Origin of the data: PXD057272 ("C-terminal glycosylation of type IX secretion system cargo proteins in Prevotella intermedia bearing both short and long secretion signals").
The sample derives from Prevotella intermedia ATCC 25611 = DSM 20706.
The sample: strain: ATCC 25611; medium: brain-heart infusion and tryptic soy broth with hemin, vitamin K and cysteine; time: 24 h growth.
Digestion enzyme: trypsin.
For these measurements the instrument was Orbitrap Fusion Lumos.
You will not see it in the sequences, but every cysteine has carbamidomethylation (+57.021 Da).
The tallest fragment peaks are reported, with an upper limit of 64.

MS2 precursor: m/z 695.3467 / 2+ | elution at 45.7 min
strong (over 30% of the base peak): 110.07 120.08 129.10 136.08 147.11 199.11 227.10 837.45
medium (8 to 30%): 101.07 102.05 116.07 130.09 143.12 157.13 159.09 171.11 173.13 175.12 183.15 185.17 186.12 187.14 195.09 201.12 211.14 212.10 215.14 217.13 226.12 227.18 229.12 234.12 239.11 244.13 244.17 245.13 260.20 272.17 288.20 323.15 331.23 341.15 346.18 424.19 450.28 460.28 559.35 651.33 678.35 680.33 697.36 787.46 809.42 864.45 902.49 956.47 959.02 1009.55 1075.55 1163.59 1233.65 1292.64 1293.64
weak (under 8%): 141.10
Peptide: PENFDEVVEALK - confident
Elemental formula: C62H96N14O22
Mass error: -2.5 ppm
Intensity explained: 42%
Cleavages seen: 10 of 11
Measured neutral mass: 1388.679 Da
Specificity: one end was not made by the enzyme
What each peak is: 147.11 = y1; 260.20 = y2; 331.23 = y3; 460.28 = y4; 559.35 = y5; 787.46 = y7; 902.49 = y8; 1163.59 = y10; 1292.64 = y11; 227.10 = b2; 341.15 = b3; 129.10 = y1-18; 130.09 = y1-17; 199.11 = a2; 102.05 = immonium E; 120.08 = immonium F; 1293.64 = y11 iso1